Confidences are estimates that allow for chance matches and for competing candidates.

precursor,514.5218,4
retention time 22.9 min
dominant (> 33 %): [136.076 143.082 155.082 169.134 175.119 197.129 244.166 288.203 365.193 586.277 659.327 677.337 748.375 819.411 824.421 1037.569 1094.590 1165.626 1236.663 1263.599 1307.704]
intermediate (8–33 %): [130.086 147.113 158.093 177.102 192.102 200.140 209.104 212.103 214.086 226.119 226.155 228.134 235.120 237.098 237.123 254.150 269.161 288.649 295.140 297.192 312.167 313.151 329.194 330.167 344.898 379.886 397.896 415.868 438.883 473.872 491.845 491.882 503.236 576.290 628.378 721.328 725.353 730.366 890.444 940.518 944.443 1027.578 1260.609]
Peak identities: 175.119 -> y1, 329.194 -> y3, 586.277 -> y5, 940.518 -> y8, 1037.569 -> y9, 1094.590 -> y10, 1165.626 -> y11, 1236.663 -> y12, 1307.704 -> y13, 228.134 -> b2, 365.193 -> b3, 576.290 -> b5, 288.649 -> b5++, 677.337 -> b6, 748.375 -> b7, 819.411 -> b8, 890.444 -> b9, 158.093 -> y1-NH3, 312.167 -> y3-NH3, 725.353 -> y6-NH3, 824.421 -> y7-NH3, 659.327 -> b6-H2O, 330.167 -> b6-H2O++, 730.366 -> b7-H2O, 200.140 -> a2, 143.082 -> internal AA, 155.082 -> internal GP, 169.134 -> internal PV-CO, 197.129 -> internal PV, 209.104 -> internal AH, 212.103 -> internal PN, 226.119 -> internal AGP, 235.120 -> internal HP, 254.150 -> internal GPV, 295.140 -> internal PNT-H2O, 313.151 -> internal PNT
Proposed sequence: [+57.0215]-VAHPNTAAAAGPVVRPC[+57.0215]PGR (likely)

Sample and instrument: The sample was taken from Equus caballus. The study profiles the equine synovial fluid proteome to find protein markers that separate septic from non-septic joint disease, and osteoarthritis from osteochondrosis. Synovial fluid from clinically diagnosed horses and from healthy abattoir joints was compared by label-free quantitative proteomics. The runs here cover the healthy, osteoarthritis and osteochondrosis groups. Sample conditions: material: synovial fluid; health: osteoarthritis; extract: ProteoMiner low-abundance protein enrichment, on-bead tryptic digest. Digestion: trypsin. Acquisition was done on Q Exactive.